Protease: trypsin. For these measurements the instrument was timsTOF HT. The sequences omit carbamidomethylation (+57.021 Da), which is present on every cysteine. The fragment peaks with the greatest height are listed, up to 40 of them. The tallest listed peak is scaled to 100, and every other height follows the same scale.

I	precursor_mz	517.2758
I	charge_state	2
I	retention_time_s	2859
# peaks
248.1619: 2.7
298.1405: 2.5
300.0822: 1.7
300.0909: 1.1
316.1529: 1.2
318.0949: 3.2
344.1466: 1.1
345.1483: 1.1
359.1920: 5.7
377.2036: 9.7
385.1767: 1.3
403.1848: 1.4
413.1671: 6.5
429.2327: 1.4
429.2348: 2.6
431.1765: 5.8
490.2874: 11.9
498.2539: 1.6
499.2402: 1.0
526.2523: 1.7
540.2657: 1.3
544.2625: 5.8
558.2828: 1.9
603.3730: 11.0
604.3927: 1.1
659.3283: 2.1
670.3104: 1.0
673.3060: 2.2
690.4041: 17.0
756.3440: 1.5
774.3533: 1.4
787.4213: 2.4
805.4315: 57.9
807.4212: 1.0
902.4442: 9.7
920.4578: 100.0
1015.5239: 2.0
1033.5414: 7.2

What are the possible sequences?
IDDSLIETK
Assignment confidence: 99%
Alternatives: none found

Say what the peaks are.
y8+ 920.4578; y7+ 805.4315; y6+ 690.4041; y4+ 490.2874; y5+ 603.3730; y3+ 377.2036; y8-H2O+ 902.4442; precursor+ 1033.5414; b4-H2O+ 413.1671; b4+ 431.1765; b5+ 544.2625; y3-H2O+ 359.1920; DDS internal 318.0949; y2+ 248.1619; DSLI internal 429.2348; y7-H2O+ 787.4213; DDS-H2O internal 300.0822; b5-H2O+ 526.2523; a4+ 403.1848; a3+ 316.1529; b3+ 344.1466

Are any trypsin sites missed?
Count: 0.

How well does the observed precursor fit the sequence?
The m/z calculates to 517.2742, so the error is +3.0 ppm.

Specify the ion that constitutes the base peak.
Peak m/z 920.4578 -> y8+: the last 8 residues (DDSLIETK), charge 1+.

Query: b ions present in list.
b3, b4 and b5.